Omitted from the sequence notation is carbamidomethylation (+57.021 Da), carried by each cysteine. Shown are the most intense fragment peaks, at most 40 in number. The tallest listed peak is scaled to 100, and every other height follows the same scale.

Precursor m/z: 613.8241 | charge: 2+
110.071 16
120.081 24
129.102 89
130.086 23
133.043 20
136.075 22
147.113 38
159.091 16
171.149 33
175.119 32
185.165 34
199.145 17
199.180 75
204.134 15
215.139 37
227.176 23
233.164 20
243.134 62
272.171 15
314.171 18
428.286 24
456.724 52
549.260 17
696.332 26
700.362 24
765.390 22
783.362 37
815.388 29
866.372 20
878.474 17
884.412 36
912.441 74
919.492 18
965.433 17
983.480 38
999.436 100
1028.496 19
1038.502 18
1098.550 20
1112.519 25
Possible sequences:
  KYM[Oxidation]LSVDNLK: tentative
  KDFINFISDK: speculative
The fragments do not clearly separate these candidates.
Interpreted peaks for the first candidate:
y1: 147.113
y9: 1098.550
y1-H2O: 129.102
y1-NH3: 130.086
imm. Y: 136.075

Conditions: Organisms in this study: Homo sapiens and Mus musculus. The sample: strain: C57BL/6; material: cerebellum; genotype: wild type; extract: whole tissue lysate (8 M urea); method: Orbitrap Exploris 480. The enzyme used for digestion was trypsin. Method used for fragmentation: HCD.